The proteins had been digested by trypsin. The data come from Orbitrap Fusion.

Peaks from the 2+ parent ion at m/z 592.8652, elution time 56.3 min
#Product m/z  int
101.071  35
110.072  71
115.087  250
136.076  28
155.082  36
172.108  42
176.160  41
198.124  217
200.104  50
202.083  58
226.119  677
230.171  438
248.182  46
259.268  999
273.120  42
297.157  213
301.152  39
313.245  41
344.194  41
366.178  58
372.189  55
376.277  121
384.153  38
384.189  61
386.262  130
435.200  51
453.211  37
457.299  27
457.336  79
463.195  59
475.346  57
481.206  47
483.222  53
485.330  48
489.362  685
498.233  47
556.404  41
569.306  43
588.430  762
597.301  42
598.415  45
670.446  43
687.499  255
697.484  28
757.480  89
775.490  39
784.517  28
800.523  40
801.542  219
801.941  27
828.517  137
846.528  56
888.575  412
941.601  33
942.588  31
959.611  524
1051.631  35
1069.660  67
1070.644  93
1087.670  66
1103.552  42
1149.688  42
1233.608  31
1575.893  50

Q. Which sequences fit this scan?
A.
1. [Acetyl]-MVQPVIVK[TMT6plex] (0.99)

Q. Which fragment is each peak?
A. y1+ 376.277 | y2+ 475.346 | y3+ 588.430 | y4+ 687.499 | y2-H2O+ 457.336 | immonium Q 101.071 | tag ion 230.171

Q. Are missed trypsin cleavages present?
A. None.

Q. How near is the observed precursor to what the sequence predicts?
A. The calculated value is m/z 592.8674, and the resulting error is -3.6 ppm.

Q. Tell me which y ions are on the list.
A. y1, y2, y3 and y4.